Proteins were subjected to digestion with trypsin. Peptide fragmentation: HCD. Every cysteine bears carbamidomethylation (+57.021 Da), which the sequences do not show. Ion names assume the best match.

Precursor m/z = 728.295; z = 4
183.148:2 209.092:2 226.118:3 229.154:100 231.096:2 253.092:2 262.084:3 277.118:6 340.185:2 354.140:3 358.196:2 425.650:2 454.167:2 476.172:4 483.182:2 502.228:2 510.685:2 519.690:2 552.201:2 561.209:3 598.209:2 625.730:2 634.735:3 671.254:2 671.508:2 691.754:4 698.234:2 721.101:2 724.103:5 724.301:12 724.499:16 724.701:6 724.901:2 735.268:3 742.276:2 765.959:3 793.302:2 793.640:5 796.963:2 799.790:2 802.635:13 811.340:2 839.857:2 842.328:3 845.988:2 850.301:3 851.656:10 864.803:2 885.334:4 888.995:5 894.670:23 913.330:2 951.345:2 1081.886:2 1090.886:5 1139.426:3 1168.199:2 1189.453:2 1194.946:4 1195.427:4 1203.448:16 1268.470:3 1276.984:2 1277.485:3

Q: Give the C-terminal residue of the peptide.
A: L/I (leucine or isoleucine).

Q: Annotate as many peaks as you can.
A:
| m/z | ion |
|---|---|
| 226.12 | internal PQ |
| 229.15 | y2 |
| 231.10 | internal TE |
| 253.09 | internal DH |
| 277.12 | internal FE |
| 340.19 | y3-H2O |
| 354.14 | b3 |
| 358.20 | y3 |
| 425.65 | b7 2+ |
| 454.17 | internal SNHD |
| 476.17 | b8 2+ |
| 483.18 | b4 |
| 502.23 | internal PQFE |
| 510.69 | b9-H2O 2+ |
| 519.69 | b9 2+ |
| 561.21 | b10-H2O 2+ |
| 598.21 | b5 |
| 625.73 | b11-H2O 2+ |
| 634.74 | b11 2+ |
| 691.75 | b12 2+ |
| 735.27 | b6 |
| 742.28 | b13 2+ |
| 799.79 | b14 2+ |
| 802.64 | b21 3+ |
| 850.30 | b7 |
| 851.66 | b22 3+ |
| 894.67 | b23 3+ |
| 951.35 | b8 |
| 1081.89 | b19-H2O 2+ |
| 1090.89 | b19 2+ |
| 1139.43 | b10 |
| 1194.95 | b21-NH3 2+ |
| 1203.45 | b21 2+ |
| 1268.47 | b11 |
| 1276.98 | b22 2+ |
| 1277.49 | b22 2+ 13C |

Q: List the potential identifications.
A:
#1 DTHEDHDTSTENTDESNHDPQFEPI - 99%